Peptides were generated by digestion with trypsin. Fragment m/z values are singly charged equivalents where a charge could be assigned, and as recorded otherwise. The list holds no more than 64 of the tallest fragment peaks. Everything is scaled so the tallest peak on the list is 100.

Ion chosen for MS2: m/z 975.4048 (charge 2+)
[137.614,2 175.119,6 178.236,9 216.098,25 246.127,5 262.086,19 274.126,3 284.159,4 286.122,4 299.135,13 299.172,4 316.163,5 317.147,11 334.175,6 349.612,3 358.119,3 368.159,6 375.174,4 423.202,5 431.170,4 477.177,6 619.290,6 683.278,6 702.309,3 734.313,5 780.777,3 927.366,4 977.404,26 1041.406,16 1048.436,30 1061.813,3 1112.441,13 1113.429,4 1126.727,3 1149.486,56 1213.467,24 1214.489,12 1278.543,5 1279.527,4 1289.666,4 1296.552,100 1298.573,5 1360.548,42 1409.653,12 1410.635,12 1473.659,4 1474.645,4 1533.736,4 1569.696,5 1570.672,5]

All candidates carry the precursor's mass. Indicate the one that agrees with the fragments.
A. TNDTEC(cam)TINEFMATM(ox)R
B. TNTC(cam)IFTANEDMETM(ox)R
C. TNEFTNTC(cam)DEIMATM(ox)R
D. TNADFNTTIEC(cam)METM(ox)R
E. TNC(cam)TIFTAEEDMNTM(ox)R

Answer: B
In terms of matched b and y ions, the counts are 3 for A, 12 for B, 3 for C, 4 for D and 9 for E.

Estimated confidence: 0.95
What each peak is:
175.119 y1
216.098 b2
299.135 b3-H2O
317.147 b3
423.202 y3
477.177 b4
619.290 y5-CH4SO
683.278 y5
734.313 y6-CH4SO
927.366 y7
977.404 y8-CH4SO
1041.406 y8
1048.436 y9-CH4SO
1112.441 y9
1149.486 y10-CH4SO
1213.467 y10
1296.552 y11-CH4SO
1360.548 y11
1473.659 y12